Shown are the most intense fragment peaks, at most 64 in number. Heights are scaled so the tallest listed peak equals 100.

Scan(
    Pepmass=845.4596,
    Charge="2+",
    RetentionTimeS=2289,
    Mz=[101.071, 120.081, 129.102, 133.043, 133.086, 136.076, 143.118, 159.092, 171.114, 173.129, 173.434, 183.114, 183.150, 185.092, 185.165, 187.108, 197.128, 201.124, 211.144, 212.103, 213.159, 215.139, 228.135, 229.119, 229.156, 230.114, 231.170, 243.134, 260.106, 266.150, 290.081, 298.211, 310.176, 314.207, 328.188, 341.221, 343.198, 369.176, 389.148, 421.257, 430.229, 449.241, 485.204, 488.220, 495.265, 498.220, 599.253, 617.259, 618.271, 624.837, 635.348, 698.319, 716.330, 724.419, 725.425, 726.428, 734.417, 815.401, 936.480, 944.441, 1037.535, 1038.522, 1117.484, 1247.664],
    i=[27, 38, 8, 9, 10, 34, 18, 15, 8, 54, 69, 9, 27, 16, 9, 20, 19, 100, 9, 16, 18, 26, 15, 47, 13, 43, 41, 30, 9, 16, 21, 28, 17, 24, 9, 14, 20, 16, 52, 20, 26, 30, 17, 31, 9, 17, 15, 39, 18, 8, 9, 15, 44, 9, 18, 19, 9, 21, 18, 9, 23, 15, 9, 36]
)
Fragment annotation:
* 421.257 = y3 +FVR
* 635.348 = y5 +VD
* 734.417 = y6 +V
* 936.480 = y8 +SD
* 1037.535 = y9 +T
* 1247.664 = y11 +PL
* 201.124 = b2 +SL
* 314.207 = b3 +L
* 183.114 = b2-H2O
* 173.129 = a2
* 120.081 = Imm-F
Potential peptides:
1. SLLEPLTSDVVDFVR: 99%
Modifications: none
Formula: C76H124N18O25
Bonds covered: 8 of 14
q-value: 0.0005
Observed mass: 1688.905 Da
Specificity: one end was not made by the enzyme
Residues whose order the peaks leave open: S1-L2, P5-L6, S8-D9, V11-D12, F13-R15

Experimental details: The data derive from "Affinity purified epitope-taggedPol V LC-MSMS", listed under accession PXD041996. Organism: Arabidopsis thaliana. Sample conditions: strain: T87 cell line; material: cultured cells; genotype: stably expressing 3xFLAG-10xHis-NRPE1 and GFP; extract: anti-FLAG affinity purified Pol V complex; medium: JPL3 medium. The peptides result from digestion with trypsin. Acquisition details: instrument Q Exactive, fragmentation HCD.